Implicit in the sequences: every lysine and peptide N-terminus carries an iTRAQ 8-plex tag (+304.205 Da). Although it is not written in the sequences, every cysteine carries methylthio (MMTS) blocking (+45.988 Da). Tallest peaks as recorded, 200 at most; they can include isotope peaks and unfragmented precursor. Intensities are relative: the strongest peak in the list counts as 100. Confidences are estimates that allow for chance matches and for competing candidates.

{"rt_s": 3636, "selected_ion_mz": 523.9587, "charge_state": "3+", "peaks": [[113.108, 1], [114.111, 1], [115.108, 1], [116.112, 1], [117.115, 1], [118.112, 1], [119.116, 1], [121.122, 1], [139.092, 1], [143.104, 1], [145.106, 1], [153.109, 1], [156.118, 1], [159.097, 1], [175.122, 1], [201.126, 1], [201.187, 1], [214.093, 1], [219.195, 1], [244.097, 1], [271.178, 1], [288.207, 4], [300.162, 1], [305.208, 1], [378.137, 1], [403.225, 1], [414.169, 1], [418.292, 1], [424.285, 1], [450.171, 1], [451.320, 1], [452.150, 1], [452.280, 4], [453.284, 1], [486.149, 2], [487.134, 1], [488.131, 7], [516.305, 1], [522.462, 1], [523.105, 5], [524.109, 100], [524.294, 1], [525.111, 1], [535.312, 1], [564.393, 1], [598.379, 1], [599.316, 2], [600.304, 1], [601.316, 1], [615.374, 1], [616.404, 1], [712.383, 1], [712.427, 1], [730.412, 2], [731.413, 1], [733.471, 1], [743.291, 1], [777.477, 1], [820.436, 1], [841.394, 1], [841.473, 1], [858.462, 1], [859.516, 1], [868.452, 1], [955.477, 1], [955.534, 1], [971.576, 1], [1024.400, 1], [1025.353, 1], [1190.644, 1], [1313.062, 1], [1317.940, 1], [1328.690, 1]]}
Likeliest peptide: FM[Oxidation]LQDVLDLR
Assignment confidence: secure
Modified residues: oxidation on M2; Bond coverage: 9 of 9; Neutral mass: 1568.854 Da; Stretches of unproven order: none
Fragment annotation:
* 288.207 = y2
* 452.280 = b1
* 599.316 = b2
* 730.412 = y6
* 175.122 = y1
* 121.122 = reporter
* 114.111 = reporter
* 113.108 = reporter
* 858.462 = y7
* 535.312 = b2-CH4SO
* 116.112 = reporter
* 615.374 = y5
* 516.305 = y4
* 271.178 = y2-NH3
* 424.285 = a1
* 403.225 = y3
* 117.115 = reporter
* 118.112 = reporter
* 453.284 = b1 M+1
* 119.116 = reporter
* 955.477 = b5
* 115.108 = reporter
* 712.383 = b3
* 731.413 = y6 M+1

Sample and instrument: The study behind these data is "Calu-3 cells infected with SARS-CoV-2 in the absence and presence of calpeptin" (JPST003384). Sample source (organism): Homo sapiens. Recorded for this sample: strain: Calu-3; material: cells. Digest: trypsin. Note that the instrument was TripleTOF 5600.